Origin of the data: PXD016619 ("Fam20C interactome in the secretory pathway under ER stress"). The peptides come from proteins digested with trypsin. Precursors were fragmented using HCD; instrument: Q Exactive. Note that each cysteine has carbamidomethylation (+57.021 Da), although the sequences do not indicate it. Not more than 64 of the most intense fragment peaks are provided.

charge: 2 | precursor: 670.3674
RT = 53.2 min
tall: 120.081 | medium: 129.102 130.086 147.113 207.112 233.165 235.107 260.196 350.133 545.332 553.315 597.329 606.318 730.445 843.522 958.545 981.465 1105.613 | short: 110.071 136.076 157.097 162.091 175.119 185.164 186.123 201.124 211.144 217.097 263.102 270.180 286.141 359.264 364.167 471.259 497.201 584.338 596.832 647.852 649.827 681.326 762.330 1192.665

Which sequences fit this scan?
FSFDLGKGEVIK
Conf.: very strong, 99%
Competing matches: none in contention

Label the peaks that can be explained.
ion	m/z
imm F	120.081
a2	207.112
y1-18	129.102
b2	235.107
y1	147.113
y7	730.445
y1-17	130.086
y9	958.545
y8	843.522
y10^2+	553.315
y2	260.196
int SFD	350.133
y5	545.332
b9	981.465
y10	1105.613
y11^2+	596.832
b4	497.201
b2-18	217.097
int FD	263.102
y3	359.264
int GK	186.123
b3-18	364.167
y11	1192.665
int DLG	286.141

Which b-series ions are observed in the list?
b2, b4 and b9.

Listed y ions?
y1, y2, y3, y5, y7, y8, y9, y10 and y11.

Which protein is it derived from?
Peptidyl-prolyl cis-trans isomerase FKBP4 (FKBP4, Q02790), residues 77 to 88.

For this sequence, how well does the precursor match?
Since the calculated m/z is 670.3665, the error works out to +1.4 ppm.